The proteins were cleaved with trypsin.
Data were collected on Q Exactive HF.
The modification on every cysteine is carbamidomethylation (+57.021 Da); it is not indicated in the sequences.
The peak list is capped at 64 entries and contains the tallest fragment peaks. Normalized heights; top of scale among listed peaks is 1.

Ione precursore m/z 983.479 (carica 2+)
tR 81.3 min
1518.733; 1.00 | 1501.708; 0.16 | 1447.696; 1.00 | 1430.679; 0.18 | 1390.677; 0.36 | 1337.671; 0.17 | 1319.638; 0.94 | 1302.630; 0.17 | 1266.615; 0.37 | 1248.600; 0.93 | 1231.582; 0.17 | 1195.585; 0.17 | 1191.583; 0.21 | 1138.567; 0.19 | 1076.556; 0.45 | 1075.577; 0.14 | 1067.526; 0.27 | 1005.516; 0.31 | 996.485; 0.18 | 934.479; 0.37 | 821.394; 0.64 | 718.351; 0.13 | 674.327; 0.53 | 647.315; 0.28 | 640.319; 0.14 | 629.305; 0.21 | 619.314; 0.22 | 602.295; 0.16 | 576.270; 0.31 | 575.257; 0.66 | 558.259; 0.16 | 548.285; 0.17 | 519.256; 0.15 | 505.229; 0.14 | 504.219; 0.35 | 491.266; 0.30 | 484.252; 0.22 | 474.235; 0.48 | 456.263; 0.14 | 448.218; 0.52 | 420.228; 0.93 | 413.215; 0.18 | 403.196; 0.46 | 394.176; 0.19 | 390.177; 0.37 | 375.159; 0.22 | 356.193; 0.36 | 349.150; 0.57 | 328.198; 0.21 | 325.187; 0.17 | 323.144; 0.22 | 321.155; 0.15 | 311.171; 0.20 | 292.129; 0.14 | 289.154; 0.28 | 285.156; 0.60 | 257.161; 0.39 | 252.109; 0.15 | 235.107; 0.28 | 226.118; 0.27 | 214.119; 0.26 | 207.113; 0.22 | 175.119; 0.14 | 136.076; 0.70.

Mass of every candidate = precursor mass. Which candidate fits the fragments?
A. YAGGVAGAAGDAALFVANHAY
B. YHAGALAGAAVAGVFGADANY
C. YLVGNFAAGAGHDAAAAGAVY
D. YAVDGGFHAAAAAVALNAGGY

The peptide is YAGGVAGAAGDAALFVANHAY (A).

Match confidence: almost certain
Fragment matches: Imm-Y = 136.076 | a2 = 207.113 | int. GGV = 214.119 | b2 = 235.107 | int. NH = 252.109 | int. VAN = 285.156 | b3 = 292.129 | a4 = 321.155 | int. ANH = 323.144 | b4 = 349.150 | y3 = 390.177 | b5 = 448.218 | y4 = 504.219 | b6 = 519.256 | y5 = 575.257 | b8-18 = 629.305 | b8 = 647.315 | y6 = 674.327 | b9 = 718.351 | y7 = 821.394 | y8 = 934.479 | y9 = 1005.516 | y10 = 1076.556 | y11 = 1191.583 | y12-17 = 1231.582 | y12 = 1248.600 | y13 = 1319.638 | y14 = 1390.677 | y15-17 = 1430.679 | y15 = 1447.696 | y16-17 = 1501.708 | y16 = 1518.733